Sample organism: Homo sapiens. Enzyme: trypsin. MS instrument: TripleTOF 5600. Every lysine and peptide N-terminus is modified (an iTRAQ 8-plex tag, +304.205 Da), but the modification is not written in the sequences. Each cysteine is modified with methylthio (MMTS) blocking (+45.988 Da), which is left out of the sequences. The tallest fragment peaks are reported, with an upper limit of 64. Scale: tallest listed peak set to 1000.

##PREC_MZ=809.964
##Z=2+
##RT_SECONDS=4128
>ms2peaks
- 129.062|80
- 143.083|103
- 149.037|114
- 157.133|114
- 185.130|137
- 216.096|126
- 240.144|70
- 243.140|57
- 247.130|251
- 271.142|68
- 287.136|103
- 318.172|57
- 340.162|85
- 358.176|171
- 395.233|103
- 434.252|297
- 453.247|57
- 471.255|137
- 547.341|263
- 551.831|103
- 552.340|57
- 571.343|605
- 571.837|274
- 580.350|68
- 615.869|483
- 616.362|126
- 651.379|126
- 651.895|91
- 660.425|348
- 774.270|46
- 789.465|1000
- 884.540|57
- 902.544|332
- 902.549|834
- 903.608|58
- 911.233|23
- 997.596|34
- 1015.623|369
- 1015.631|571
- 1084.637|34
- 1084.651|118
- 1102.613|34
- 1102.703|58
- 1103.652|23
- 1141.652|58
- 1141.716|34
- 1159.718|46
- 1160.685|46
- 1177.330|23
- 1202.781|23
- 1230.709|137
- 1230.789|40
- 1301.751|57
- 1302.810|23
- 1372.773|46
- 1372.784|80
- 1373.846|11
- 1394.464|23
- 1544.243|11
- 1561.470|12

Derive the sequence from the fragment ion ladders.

The 2+ precursor at m/z 809.964 corresponds to a neutral mass of 1617.913 Da.

Beginning at a proton (1.007), read the b ions from the N-terminus:
b1 434.252: +433.245 = E with the terminal +304.21
b2 547.341: +113.089 = L/I
b3 660.425: +113.084 = L/I
b4 789.465: +129.040 = E
b5 902.549: +113.084 = L/I
b6 1015.631: +113.082 = L/I
b ion 1230.709: +215.078 = possibly N + T, or Q + S (order not shown)
b ion 1301.751: +71.042 = A
b ion 1372.784: +71.033 = A
Remainder from the last b ion to MH+ minus water: 228.13 = possibly D + L/I, or E + V (order not shown)

That gives ELLELL<215.078>AA<228.13>; these steps do not settle the rest. Mass does not tell L from I, so L stands for either.

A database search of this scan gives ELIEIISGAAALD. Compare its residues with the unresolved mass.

215.078: SGA, 215.091 by calculation
228.13: LD, 228.111 by calculation
Peptide mass: 1617.913 Da (calculated).

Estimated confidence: firm, 99%
Identified fragments: internal-AA at 143.08, internal-AL-CO at 157.13, internal-AL at 185.13, internal-SGA at 216.10, y2 at 247.13, internal-GAAA at 271.14, internal-SGAA at 287.14, y3 at 318.17, b1 at 434.25, b2 at 547.34, b3 at 660.43, b4 at 789.47, b5-H2O at 884.54, b5 at 902.55, b6 at 1015.63, b7-H2O at 1084.65, b9 at 1230.71, b10 at 1301.75, b11 at 1372.78